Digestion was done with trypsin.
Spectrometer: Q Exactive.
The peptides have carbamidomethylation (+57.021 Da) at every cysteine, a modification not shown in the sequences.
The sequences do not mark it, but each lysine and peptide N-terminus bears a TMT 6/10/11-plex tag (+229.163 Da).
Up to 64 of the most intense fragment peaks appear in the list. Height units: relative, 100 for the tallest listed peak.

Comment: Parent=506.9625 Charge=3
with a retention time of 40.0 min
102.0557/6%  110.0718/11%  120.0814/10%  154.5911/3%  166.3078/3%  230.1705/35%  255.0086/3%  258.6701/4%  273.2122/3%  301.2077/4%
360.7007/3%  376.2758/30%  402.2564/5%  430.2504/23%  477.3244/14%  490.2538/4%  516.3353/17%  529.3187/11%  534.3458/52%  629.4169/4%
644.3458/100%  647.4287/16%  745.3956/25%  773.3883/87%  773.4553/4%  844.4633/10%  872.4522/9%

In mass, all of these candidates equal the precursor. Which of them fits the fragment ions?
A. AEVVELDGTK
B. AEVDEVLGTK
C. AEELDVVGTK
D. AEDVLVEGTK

B (AEVDEVLGTK). Matched b and y ions stand at 6 for A, 10 for B, 5 for C and 6 for D.

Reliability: secure
Fragment matches:
- b4, 644.3458
- b5, 773.3883
- y3, 534.3458
- cleaved tag, 230.1705
- y1, 376.2758
- a5, 745.3956
- b2, 430.2504
- y3-H2O, 516.3353
- y4, 647.4287
- y2, 477.3244
- b3, 529.3187
- a6, 844.4633
- b6, 872.4522
- E immonium, 102.0557
- a2, 402.2564
- b1, 301.2077
- y4-H2O, 629.4169
- y3-H2O++, 258.6701
- a1, 273.2122